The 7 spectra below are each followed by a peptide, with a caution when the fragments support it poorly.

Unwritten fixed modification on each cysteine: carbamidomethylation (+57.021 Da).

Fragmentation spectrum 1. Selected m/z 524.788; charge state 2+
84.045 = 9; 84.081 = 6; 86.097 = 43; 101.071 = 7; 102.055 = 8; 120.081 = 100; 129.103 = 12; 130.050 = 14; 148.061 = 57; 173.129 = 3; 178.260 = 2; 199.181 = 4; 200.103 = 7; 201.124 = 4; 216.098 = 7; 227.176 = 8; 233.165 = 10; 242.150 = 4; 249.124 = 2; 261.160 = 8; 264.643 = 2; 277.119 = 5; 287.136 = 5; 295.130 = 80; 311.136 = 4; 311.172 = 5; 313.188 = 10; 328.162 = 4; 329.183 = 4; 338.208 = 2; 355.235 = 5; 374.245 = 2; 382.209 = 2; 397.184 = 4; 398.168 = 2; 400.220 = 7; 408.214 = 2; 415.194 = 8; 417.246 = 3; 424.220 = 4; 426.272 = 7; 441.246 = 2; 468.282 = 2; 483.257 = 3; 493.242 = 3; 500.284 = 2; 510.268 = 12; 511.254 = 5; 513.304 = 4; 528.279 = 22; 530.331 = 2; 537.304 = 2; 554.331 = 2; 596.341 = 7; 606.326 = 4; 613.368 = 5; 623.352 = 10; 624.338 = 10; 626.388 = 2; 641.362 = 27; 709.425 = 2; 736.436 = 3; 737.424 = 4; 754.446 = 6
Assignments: 148.061 [y(1) +E]; 295.130 [y(2) +F]; 408.214 [y(3) +L]; 201.124 [b(2) +IS]; 329.183 [b(3) +Q]; 400.220 [b(4) +A]; 528.279 [b(5) +Q]; 641.362 [b(6) +L]; 754.446 [b(7) +L]; 130.050 [y(1)-H2O]; 277.119 [y(2)-H2O]; 311.172 [b(3)-H2O]; 382.209 [b(4)-H2O]; 510.268 [b(5)-H2O]; 511.254 [b(5)-NH3]; 623.352 [b(6)-H2O]; 624.338 [b(6)-NH3]; 736.436 [b(7)-H2O]; 737.424 [b(7)-NH3]; 173.129 [a(2)]; 500.284 [a(5)]; 613.368 [a(6)]; 199.181 [int LL-CO]; 200.103 [int QA]; 216.098 [int SQ]; 227.176 [int LL]; 233.165 [int LF-CO]; 242.150 [int QL]; 261.160 [int LF]; 287.136 [int SQA]; 313.188 [int AQL]; 328.162 [int QAQ]; 355.235 [int QLL]; 374.245 [int LLF]; 415.194 [int SQAQ]; 426.272 [int AQLL]; 441.246 [int QAQL]; 84.045 [Imm-E-H2O]; 86.097 [Imm-L/I]; 101.071 [Imm-Q]; 102.055 [Imm-E]; 120.081 [Imm-F]
Rank 1: ISQAQLLFE
P(correct): 99%
Not ruled out: -
Intensity explained: 87%; Cleavages seen: 7 of 8; From protein: pre-rRNA 2'-O-ribose RNA methyltransferase FTSJ3 (FTSJ3, Q8IY81); Organism: Homo sapiens

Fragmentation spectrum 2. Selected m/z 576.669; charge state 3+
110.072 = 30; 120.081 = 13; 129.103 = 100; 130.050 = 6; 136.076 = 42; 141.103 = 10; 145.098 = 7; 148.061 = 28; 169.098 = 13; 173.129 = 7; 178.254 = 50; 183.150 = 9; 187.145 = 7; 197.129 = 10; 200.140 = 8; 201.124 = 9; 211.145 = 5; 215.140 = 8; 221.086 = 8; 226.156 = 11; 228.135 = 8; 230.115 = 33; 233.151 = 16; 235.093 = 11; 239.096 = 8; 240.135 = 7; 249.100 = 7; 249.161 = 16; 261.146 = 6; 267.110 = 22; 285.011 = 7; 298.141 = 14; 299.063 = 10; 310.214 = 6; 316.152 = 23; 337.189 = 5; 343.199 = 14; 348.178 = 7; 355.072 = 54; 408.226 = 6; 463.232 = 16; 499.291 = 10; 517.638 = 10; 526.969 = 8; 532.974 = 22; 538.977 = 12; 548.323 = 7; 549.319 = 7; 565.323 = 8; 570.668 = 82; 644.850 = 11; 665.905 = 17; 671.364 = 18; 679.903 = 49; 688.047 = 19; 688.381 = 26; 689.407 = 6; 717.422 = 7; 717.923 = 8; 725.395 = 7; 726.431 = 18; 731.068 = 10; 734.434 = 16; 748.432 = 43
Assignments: no assignments
Rank 1: unidentified

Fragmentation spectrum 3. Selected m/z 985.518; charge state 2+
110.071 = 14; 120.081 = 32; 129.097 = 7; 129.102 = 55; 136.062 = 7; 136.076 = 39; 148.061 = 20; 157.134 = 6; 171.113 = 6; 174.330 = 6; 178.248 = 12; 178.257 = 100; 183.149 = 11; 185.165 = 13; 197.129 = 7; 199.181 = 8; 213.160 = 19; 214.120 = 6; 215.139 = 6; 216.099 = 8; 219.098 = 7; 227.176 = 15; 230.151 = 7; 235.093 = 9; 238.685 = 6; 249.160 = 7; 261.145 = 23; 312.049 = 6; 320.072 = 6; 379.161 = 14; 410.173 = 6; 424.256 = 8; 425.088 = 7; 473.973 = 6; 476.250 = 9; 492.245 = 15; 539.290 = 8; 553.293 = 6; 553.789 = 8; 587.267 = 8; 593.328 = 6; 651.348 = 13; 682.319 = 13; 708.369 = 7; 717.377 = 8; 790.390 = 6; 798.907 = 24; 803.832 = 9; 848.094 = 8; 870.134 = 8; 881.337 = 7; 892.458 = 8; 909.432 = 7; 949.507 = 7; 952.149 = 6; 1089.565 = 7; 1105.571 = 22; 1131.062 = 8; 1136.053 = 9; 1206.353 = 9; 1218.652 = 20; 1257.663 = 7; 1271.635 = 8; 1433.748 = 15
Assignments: 148.061 [y(1) +E]; 261.145 [y(2) +L]; 410.173 [b(3) +FDF]; 682.319 [b(6) +KGS]; 892.458 [b(8) +PL]; 1105.571 [b(11) +GGV]; 553.293 [b(11)^2]; 1218.652 [b(12) +I]; 1433.748 [b(14) +TN]; 717.377 [b(14)^2]; 798.907 [b(15)^2 +Y]; 651.348 [b(13)-H2O^2]; 708.369 [b(14)-H2O^2]; 790.390 [b(15)-NH3^2]; 214.120 [int GGV]; 379.161 [int TNY]; 424.256 [int PLGGV]; 492.245 [int ITNY]; 120.081 [Imm-F]; 136.076 [Imm-Y]
Rank 1: FDFKGSPLGGVITNYLLE
P(correct): 99%
Not ruled out: -
Intensity explained: 38%; Cleavages seen: 9 of 17; From protein: Unconventional myosin-Ia (MYO1A, Q9UBC5); Organism: Homo sapiens

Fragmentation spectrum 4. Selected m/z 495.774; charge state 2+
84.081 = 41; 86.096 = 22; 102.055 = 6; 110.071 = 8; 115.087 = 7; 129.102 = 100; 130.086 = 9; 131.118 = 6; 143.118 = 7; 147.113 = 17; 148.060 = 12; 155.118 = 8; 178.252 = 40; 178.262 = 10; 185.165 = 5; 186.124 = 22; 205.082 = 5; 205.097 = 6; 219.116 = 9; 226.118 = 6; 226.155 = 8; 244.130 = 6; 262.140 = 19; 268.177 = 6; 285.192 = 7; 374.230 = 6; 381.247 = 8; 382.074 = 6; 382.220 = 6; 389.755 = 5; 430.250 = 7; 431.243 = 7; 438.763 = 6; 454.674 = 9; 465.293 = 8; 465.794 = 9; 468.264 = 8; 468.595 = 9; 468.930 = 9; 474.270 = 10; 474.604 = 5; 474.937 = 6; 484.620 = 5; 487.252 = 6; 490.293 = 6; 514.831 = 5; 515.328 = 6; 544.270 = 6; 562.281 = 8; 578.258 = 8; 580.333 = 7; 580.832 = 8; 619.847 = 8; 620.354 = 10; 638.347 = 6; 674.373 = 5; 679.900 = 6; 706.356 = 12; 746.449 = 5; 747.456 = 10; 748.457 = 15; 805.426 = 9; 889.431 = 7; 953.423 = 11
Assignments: 148.060 [y(1) +E]; 205.082 [y(2) +G]; 578.258 [y(5) +KNM]; 706.356 [y(6) +K]; 805.426 [y(7) +V]; 186.124 [b(2) +GK]; 285.192 [b(3) +V]; 84.081 [Imm-K-NH3]; 102.055 [Imm-E]
Rank 1: GKVKKNMGE
P(correct): 80%
Not ruled out: -

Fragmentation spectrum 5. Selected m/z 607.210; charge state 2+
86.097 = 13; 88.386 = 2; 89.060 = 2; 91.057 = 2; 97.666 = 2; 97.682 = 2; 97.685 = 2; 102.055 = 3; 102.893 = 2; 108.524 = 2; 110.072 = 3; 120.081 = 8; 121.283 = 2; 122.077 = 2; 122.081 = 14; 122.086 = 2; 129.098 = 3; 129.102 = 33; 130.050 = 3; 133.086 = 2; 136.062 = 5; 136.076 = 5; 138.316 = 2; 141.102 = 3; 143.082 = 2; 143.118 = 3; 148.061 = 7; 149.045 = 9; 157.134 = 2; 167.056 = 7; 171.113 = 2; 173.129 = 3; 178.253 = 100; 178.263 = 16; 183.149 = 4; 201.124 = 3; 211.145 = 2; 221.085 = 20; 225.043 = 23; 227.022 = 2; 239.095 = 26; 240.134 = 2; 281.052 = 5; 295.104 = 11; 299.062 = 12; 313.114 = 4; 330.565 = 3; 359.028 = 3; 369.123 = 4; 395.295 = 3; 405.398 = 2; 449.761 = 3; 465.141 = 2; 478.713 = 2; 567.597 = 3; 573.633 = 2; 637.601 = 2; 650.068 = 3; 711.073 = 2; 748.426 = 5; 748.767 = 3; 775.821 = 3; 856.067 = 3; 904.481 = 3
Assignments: no assignments
Rank 1: unassigned

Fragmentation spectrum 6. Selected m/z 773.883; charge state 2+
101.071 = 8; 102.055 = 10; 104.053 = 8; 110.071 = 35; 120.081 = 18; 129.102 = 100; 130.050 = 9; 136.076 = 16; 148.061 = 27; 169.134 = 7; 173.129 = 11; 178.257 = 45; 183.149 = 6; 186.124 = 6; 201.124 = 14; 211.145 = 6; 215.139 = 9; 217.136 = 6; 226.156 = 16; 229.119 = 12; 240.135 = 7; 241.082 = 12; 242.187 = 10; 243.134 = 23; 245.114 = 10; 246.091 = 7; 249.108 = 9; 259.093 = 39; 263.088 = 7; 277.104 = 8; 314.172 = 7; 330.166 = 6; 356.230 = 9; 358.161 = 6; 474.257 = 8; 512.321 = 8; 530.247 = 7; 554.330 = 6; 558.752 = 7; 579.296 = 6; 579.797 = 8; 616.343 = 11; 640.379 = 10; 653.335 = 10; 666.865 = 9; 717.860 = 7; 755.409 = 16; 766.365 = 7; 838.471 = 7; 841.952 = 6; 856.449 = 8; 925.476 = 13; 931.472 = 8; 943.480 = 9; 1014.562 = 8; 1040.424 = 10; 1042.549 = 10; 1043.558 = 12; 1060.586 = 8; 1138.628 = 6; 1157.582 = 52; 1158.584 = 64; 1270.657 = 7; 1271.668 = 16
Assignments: 148.061 [y(1) +E]; 277.104 [y(2) +E]; 512.321 [b(4)]; 640.379 [b(6) +GA]; 755.409 [b(7) +D]; 856.449 [b(8) +T]; 943.480 [b(9) +S]; 1042.549 [b(10) +V]; 1157.582 [b(11) +D]; 579.296 [b(11)^2]; 1270.657 [b(12) +L]; 130.050 [y(1)-H2O]; 259.093 [y(2)-H2O]; 925.476 [b(9)-H2O]; 102.055 [a(1)]; 1014.562 [a(10)]; 358.161 [int DLE]; 579.797 [b(11)^2 M+1]; 1043.558 [b(10) M+1]; 1158.584 [b(11) M+1]
Rank 1: ERILGADTSVDLEE
P(correct): 98%
Not ruled out: -
Intensity explained: 37%; Cleavages seen: 9 of 13; From protein: ATP synthase F(1) complex subunit alpha, mitochondrial (ATP5F1A, P25705); Organism: Homo sapiens

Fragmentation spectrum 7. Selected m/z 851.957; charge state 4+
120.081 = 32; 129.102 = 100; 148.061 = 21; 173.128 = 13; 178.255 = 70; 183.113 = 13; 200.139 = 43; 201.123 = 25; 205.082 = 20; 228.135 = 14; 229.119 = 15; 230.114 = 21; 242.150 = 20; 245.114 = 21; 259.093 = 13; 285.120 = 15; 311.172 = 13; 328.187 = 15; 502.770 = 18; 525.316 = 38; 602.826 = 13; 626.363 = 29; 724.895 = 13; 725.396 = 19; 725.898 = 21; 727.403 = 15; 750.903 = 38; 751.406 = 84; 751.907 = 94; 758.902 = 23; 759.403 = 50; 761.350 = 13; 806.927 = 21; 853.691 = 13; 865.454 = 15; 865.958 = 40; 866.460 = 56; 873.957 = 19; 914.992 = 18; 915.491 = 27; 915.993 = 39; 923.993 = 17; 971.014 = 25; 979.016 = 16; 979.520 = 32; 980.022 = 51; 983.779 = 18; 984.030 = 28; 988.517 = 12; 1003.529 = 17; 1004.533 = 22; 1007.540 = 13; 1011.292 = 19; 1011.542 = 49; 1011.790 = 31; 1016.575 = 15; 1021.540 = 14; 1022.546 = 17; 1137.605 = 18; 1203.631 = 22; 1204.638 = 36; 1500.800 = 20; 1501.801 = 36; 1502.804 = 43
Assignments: 525.316 [y(5)]; 626.363 [y(6) +T]; 1203.631 [y(11)]; 1500.800 [y(14) +PTV]; 750.903 [y(14)^2]; 865.454 [y(16)^2 +TQ]; 914.992 [y(17)^2 +V]; 979.016 [y(18)^2 +Q]; 1021.540 [b(9)]; 724.895 [b(13)^2]; 1003.529 [b(9)-H2O]; 1204.638 [b(11)-NH3]; 120.081 [Imm-F]; 725.396 [b(13)^2 M+1]; 725.898 [b(13)^2 M+2]; 915.491 [y(17)^2 M+1]; 915.993 [y(17)^2 M+2]; 979.520 [y(18)^2 M+1]; 980.022 [y(18)^2 M+2]; 1022.546 [b(9) M+1]
Rank 1: M[Oxidation]LKLLDFGSLSNLQVTQPTVGMNFKTPRGPV
P(correct): 90%
Not ruled out: -
Intensity explained: 29%; Cleavages seen: 8 of 30; From protein: Small ribosomal subunit protein eS17 (RPS17, P08708); Organism: Homo sapiens

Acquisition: organism=Homo sapiens. HA/SBP-tagged ACAD10 affinity-purified from HepG2 lysate with anti-HA or streptavidin beads; S-Trap digestion with trypsin/LysC; nano-LC reversed-phase C18 gradient; Orbitrap Fusion Lumos DDA with HCD, Orbitrap MS1/MS2; Proteome Discoverer Sequest search. Sample details: material: cell lysate affinity pull-down; extract: anti-HA pull-down. MS/MS on Orbitrap Fusion Lumos, fragmentation by HCD.